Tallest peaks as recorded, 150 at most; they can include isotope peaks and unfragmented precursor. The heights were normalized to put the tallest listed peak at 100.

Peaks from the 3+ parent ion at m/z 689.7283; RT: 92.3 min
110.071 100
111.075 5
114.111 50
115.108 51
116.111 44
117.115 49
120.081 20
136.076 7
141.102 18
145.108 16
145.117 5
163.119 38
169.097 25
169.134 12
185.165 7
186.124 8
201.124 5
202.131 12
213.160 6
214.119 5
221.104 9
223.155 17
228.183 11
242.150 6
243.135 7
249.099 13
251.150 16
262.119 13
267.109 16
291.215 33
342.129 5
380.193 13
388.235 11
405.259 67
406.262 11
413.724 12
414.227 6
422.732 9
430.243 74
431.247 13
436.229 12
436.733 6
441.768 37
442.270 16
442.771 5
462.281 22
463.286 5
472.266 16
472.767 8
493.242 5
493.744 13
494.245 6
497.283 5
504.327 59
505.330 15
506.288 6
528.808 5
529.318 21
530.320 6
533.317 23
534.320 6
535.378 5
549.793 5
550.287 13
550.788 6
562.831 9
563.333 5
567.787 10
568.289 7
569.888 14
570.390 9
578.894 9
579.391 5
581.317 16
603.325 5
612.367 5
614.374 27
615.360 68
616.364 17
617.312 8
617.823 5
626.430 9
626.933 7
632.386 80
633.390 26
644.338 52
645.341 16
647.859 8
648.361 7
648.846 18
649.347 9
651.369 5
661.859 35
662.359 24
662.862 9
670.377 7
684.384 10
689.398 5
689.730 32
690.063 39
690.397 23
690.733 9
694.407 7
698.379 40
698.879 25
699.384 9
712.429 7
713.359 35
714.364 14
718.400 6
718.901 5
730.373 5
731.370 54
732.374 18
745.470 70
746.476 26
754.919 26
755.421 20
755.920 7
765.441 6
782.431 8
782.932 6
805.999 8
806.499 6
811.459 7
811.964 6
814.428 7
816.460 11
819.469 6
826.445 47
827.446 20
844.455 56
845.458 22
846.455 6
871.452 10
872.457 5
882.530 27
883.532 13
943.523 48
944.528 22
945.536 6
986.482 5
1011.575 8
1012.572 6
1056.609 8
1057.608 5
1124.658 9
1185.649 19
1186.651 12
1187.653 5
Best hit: [+144.1021]-GLDVDSLVIEHIQVNK[+144.1021] (near certain)
Mods: an iTRAQ 4-plex tag on the N-terminus and an iTRAQ 4-plex tag on K16
Chemical formula: C86[13C]6H155N23[15N]2O28
Calculated mass: 2066.1615 Da
Precursor error: +0.7 ppm
Explained intensity: 71%
Source protein: Large ribosomal subunit protein uL22 (RPL17, P18621)
Position in protein: 106-121
Peak labels:
110.071 Imm-H
111.075 Imm-H isotope
114.111 reporter
115.108 reporter
116.111 reporter
117.115 reporter
185.165 LV-CO internal
186.124 VN-CO internal
201.124 SL internal
202.131 b1
213.160 LV internal
214.119 VN internal
223.155 HI-CO internal
242.150 IQ internal
243.135 IE internal
249.099 EH-H2O internal
251.150 HI internal
267.109 EH internal
291.215 y1
380.193 IEH internal
388.235 y2-NH3
405.259 y2
406.262 y2 isotope
430.243 b3
431.247 b3 isotope
441.768 y6 2+
442.270 y6 2+ isotope
442.771 y6 2+ 2nd isotope
497.283 y7-H2O 2+
504.327 y3
505.330 y3 isotope
506.288 y7 2+
562.831 y8 2+
563.333 y8 2+ isotope
612.367 y9 2+
614.374 y4-H2O
615.360 y4-NH3
616.364 y4-NH3 isotope
632.386 y4
633.390 y4 isotope
644.338 b5
645.341 b5 isotope
661.859 b11 2+
662.359 b11 2+ isotope
662.862 b11 2+ 2nd isotope
689.730 p 3+
690.063 p 3+ isotope
690.397 p 3+ 2nd isotope
690.733 p 3+ 3rd isotope
712.429 y11 2+
713.359 b6-H2O
714.364 b6-H2O isotope
718.400 b12 2+
718.901 b12 2+ isotope
731.370 b6
732.374 b6 isotope
745.470 y5
746.476 y5 isotope
782.431 b13 2+
782.932 b13 2+ isotope
816.460 a7
819.469 y13 2+
826.445 b7-H2O
827.446 b7-H2O isotope
844.455 b7
845.458 b7 isotope
846.455 b7 2nd isotope
882.530 y6
883.532 y6 isotope
943.523 b8
944.528 b8 isotope
945.536 b8 2nd isotope
1011.575 y7
1012.572 y7 isotope
1056.609 b9
1057.608 b9 isotope
1124.658 y8
1185.649 b10
1186.651 b10 isotope
1187.653 b10 2nd isotope

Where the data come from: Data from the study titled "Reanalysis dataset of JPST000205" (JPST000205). Sample species: Homo sapiens. Conditions of this sample: strain: HCT116; material: cells; health: colorectal cancer; itraq mix: metastatic clone (116, 117) vs non-metastatic parent clone (114, 115). Enzyme: trypsin. Mass spectrometer: LTQ Orbitrap Velos.